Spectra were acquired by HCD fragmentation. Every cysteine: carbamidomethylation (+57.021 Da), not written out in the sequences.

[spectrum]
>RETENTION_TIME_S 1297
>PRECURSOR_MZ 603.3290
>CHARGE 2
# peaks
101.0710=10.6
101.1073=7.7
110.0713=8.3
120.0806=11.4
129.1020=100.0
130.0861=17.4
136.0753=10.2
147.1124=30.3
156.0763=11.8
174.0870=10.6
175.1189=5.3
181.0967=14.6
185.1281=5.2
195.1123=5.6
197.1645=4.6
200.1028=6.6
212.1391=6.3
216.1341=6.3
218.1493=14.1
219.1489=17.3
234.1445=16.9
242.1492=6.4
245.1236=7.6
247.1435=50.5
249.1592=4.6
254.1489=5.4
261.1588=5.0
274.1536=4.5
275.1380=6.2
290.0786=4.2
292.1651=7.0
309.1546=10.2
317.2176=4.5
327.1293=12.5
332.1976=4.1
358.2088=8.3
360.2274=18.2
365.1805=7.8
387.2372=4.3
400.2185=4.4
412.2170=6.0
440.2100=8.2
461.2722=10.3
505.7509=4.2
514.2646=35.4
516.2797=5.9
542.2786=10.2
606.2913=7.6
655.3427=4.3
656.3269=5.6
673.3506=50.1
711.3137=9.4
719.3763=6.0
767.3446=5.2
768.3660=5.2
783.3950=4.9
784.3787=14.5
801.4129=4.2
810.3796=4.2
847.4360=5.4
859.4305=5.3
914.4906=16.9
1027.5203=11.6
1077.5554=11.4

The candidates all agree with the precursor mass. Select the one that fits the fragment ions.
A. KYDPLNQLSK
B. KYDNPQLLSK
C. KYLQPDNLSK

Candidate C: KYLQPDNLSK. Matched ions (b and y): 6 for A, 6 for B and 9 for C.

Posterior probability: 0.99
Annotated peaks:
Q immonium	101.07
a1	101.11
y1-18	129.10
y1-17	130.09
Y immonium	136.08
y1	147.11
y2-18	216.13
y2	234.14
b2-18	274.15
b2-17	275.14
b2	292.17
int. PDN	327.13
b3-18	387.24
int. PDNL	440.21
y4	461.27
b4-17	516.28
y6-18	655.34
y6-17	656.33
y6	673.35
y7-18	783.40
y7-17	784.38
y7	801.41
b7	859.43
y8	914.49
y9	1077.56